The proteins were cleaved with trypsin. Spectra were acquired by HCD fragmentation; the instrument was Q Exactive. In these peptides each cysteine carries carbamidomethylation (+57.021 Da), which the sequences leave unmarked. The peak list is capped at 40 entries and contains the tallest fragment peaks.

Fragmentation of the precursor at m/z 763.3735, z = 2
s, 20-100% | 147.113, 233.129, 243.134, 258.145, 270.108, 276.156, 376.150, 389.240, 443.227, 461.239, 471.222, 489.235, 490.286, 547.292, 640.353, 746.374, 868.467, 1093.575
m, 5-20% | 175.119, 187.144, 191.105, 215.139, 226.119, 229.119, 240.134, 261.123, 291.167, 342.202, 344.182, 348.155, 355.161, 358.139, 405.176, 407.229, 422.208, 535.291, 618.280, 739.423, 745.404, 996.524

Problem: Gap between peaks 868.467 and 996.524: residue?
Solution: Gap: 128.057 | Match: glutamine (Q) | Residue mass: 128.059

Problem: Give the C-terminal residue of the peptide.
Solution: The residue is arginine (R).

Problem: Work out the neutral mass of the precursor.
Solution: 1524.732 Da. Working: subtract the proton mass 1.00728 from the m/z, then multiply by 2.

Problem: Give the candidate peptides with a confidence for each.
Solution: GDPYPQEVGATVHR
Confidence: very high

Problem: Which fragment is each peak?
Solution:
- 175.12: y1 +R
- 640.35: y6
- 739.42: y7 +V
- 868.47: y8 +E
- 996.52: y9 +Q
- 1093.58: y10 +P
- 547.29: y10^2
- 270.11: b3 +GDP
- 355.16: internal-PQE
- 376.15: internal-DPY

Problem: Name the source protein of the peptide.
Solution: Ferrochelatase (Fech, A0A8I6GEM4), residues 303 to 316; it is shared, with other genes numbering 1.

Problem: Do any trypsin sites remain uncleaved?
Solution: None were missed.

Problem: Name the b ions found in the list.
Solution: b3.

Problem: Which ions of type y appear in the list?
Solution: y1, y6, y7, y8, y9 and y10.